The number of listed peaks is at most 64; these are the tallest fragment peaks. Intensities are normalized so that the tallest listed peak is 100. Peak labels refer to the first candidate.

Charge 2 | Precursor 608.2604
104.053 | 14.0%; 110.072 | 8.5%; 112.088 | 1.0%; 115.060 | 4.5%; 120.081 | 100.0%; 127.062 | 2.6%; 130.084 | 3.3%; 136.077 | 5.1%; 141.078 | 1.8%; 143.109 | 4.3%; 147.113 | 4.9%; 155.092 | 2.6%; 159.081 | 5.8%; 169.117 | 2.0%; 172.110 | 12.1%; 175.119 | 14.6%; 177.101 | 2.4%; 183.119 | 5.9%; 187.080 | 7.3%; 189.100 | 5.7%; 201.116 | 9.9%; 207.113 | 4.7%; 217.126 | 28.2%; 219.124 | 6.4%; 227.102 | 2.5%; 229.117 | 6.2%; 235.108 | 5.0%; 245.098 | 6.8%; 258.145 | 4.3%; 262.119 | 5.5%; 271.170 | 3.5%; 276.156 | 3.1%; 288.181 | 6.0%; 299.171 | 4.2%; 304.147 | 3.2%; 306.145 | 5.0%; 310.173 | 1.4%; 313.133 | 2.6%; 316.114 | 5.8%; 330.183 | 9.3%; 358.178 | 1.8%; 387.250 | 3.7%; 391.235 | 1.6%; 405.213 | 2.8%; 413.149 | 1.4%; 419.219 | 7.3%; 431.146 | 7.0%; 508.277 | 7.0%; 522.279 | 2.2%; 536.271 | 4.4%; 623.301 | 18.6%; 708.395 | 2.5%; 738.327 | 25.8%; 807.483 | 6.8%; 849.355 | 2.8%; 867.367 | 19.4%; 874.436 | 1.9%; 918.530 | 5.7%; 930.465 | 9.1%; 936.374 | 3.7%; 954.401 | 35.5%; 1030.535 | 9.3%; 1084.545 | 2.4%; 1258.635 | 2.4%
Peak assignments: immonium R-NH3 = 112.09, immonium F = 120.08, y1 = 175.12, internal FS-CO = 207.11, internal FS = 235.11, b3 = 262.12, y4 = 536.27, y5 = 623.30, y6 = 738.33, y7-H2O = 849.36, y7 = 867.37, y8 = 954.40
Proposed sequence: GGFSEDSC(+45.99)VLR
Estimated confidence: 99%
Chemical formula: C49H78N14O18S2
Calculated mass: 1214.5060 Da
Precursor error: +0.2 ppm
Share of listed intensity explained: 46%
From protein: T-complex protein 1 subunit gamma (CCT3, A0A8V1ACX6)
Location: 206-216
Protein's organism: Gallus gallus
Neutral mass: 1214.506 Da
Residues whose order the peaks leave open: G1-F3, C8-L10

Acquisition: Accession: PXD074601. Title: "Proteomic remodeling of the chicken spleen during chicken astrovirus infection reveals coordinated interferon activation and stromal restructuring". Sample from Gallus gallus. The study asks how chicken astrovirus infection, linked to white chick syndrome, changes the spleen proteome. Twenty-one-day-old specific-pathogen-free White Leghorn chickens were orally infected with the virus or given PBS, and spleens taken 4 days later were compared by label-free quantitative proteomics and integrated with earlier RNA-seq data. Proteins were subjected to digestion with trypsin. MS/MS acquired on Q Exactive.